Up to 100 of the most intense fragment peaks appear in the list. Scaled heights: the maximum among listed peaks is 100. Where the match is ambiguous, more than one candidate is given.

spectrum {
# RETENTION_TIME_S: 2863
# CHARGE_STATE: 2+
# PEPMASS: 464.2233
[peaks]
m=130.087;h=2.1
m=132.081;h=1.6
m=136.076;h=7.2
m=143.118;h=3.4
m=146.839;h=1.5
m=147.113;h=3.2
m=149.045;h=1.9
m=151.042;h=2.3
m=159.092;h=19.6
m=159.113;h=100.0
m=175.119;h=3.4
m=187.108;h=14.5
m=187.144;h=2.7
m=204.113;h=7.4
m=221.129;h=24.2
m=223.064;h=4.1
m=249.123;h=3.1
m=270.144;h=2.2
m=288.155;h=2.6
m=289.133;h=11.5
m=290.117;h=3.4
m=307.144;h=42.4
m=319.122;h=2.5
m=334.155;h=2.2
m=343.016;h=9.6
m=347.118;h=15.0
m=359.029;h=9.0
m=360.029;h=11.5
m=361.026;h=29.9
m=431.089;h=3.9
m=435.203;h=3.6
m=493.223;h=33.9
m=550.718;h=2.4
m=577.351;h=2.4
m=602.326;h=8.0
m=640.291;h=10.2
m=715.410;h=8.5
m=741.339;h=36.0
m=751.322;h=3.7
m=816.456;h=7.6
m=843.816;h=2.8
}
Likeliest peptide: SVTFWC(+57.02)K
Confidence in the match: 99%
Other candidates: none
PTMs: carbamidomethylation on C6; Elemental formula: C43H62N10O11S; Intensity explained: 71%; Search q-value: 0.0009; Protein match: Titin (Ttn, A2ASS6); Protein positions: 14539-14545; Species: Mus musculus; Neutral mass: 926.432 Da
Fragment assignments: 130.09 y1-NH3+; 147.11 y1+; 159.09 imm(W); 159.11 a2+; 187.11 b2+; 221.13 TF-CO internal; 249.12 TF internal; 270.14 b3-H2O+; 288.16 b3+; 289.13 y2-H2O+; 290.12 y2-NH3+; 307.14 y2+; 319.12 WC(+57.02)-CO internal; 334.16 FW internal; 347.12 WC(+57.02) internal; 435.20 TFW internal; 493.22 y3+; 640.29 y4+; 741.34 y5+

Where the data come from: Organism of origin: Mus musculus. Recorded for this sample: material: soleus muscle fiber sarcoplasm, laser-microdissected; extract: tryptic digest. The digest was prepared with trypsin. Acquisition instrument: Q Exactive.